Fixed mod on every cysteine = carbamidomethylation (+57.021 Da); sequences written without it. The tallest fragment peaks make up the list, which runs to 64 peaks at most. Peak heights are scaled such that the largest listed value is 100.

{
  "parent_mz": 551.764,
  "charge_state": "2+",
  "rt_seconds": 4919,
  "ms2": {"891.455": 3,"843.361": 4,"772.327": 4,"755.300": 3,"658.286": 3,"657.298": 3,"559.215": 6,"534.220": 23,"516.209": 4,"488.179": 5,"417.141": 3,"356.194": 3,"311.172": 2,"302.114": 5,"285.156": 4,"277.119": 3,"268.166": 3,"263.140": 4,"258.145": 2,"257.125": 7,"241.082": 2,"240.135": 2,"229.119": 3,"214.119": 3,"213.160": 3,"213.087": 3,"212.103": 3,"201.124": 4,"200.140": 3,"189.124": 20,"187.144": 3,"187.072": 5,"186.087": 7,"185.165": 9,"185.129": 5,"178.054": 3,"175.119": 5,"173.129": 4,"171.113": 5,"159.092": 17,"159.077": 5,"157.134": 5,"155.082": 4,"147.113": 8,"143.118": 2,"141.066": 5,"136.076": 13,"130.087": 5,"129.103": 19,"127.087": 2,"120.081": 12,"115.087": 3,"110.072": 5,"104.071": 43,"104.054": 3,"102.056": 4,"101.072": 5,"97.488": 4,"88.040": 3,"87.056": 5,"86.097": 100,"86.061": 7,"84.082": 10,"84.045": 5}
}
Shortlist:
- ADWDAVNAAIG (confidence 0.45)
- ADWDAVNAALG (confidence 0.45)
Observed mass: 1101.513 Da
Identified fragments (best match): 86.097 = L/I immonium, 87.056 = N immonium, 88.040 = D immonium, 159.077 = a_2, 159.092 = W immonium, 171.113 = y_2-H2O, 187.072 = b_2, 189.124 = y_2, 257.125 = internal NAA, 285.156 = internal AVN, 356.194 = internal AVNA, 417.141 = internal DWD, 488.179 = b_4, 559.215 = b_5, 658.286 = b_6, 755.300 = b_7-NH3, 772.327 = b_7, 843.361 = b_8

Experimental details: The protease here was trypsin. The fragmentation method was HCD, and the measurements were made on Q Exactive.